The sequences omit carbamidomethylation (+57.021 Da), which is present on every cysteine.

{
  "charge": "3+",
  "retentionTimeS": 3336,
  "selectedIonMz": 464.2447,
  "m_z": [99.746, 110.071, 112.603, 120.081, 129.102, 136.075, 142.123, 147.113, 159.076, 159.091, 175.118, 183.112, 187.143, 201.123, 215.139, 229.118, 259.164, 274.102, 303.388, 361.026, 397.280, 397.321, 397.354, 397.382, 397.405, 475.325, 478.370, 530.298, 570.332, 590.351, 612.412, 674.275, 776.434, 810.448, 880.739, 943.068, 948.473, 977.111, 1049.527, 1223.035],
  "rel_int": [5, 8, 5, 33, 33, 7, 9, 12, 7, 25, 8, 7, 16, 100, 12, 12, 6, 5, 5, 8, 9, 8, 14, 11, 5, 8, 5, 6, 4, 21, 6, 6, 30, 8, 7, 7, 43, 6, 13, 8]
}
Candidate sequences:
* DLITGDWDSLKK (secure)
Elemental formula: C62H99N15O21; Monoisotopic mass: 1389.7140 Da; Error: -1.2 ppm; Intensity explained: 61%; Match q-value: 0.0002; Residues the ladder does not order: D1-L2, G5-D6, S9-K11
Annotation:
m/z 147.113: y1
m/z 475.325: y4
m/z 590.351: y5
m/z 776.434: y6
m/z 948.473: y8
m/z 1049.527: y9
m/z 229.118: b2
m/z 129.102: y1-H2O
m/z 201.123: a2
m/z 159.076: internal TG
m/z 187.143: internal IT-CO
m/z 215.139: internal IT
m/z 274.102: internal TGD
m/z 159.091: immonium W

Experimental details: Organism of origin: Schistosoma mansoni. Proteins were subjected to digestion with trypsin. Measurements were performed with Q Exactive HF as the instrument.